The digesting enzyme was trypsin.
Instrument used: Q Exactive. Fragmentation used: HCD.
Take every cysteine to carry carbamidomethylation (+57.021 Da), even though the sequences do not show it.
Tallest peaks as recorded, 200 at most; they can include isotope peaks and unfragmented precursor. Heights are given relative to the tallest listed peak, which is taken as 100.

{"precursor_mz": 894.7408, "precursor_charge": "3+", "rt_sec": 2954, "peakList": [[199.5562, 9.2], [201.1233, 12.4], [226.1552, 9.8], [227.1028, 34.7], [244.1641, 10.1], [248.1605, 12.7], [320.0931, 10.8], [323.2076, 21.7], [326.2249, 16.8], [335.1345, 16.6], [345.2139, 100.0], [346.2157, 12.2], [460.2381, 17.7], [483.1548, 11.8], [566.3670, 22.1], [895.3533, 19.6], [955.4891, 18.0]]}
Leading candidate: GNYGYNAATGVYGDM[+15.9949]IEM[+15.9949]GILDPTK
Reliability: low, 60%
Alternatives: something else - low, 40%
Marked peaks:
248.1605 → y2
345.2139 → y3
460.2381 → y4
335.1345 → b3
320.0931 → GDM[+15.9949] internal
483.1548 → YGDM[+15.9949] internal
346.2157 → y3 isotope